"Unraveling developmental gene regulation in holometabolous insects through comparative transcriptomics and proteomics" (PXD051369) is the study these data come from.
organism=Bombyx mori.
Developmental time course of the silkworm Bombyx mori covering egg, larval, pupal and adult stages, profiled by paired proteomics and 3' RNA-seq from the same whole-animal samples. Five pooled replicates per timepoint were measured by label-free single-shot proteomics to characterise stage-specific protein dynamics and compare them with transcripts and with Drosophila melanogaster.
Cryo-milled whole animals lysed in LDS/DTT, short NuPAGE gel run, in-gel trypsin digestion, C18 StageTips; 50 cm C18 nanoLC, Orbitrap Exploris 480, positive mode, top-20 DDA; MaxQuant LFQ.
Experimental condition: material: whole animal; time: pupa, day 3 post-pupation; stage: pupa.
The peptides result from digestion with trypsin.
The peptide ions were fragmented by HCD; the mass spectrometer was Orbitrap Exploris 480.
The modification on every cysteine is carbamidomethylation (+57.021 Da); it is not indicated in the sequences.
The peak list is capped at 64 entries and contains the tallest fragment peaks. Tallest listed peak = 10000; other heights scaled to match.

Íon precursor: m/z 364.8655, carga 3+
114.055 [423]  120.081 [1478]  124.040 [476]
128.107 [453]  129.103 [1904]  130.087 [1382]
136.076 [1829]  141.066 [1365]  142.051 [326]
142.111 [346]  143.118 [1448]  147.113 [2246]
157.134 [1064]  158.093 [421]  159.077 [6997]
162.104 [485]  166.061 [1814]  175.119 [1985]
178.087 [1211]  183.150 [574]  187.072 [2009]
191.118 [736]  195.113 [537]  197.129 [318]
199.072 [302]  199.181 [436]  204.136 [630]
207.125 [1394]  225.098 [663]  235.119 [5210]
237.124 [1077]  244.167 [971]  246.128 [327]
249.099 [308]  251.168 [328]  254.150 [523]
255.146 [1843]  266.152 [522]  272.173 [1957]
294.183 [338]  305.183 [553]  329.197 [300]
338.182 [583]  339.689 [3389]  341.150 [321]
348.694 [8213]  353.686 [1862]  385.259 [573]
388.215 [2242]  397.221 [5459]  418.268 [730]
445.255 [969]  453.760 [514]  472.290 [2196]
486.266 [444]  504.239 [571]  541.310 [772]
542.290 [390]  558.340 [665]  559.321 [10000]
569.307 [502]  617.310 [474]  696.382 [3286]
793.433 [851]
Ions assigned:
559.321  y5
348.694  y6 2+
159.077  a2
397.221  y7 2+
235.119  PH internal
339.689  y6-H2O 2+
696.382  y6
388.215  y7-H2O 2+
472.290  y4
187.072  b2
175.119  y1
272.173  y2
255.146  y2-NH3
207.125  PH-CO internal
793.433  y7
541.310  y5-H2O
225.098  HS internal
385.259  y3
453.760  y8 2+
158.093  y1-NH3
542.290  y5-NH3
Leading candidate: DALPHSSLPR
Match probability: 0.99
Next best: none
PTMs: none | Calculated mass: 1091.5724 Da | Explained intensity: 64% | Bond coverage: 8 of 9 | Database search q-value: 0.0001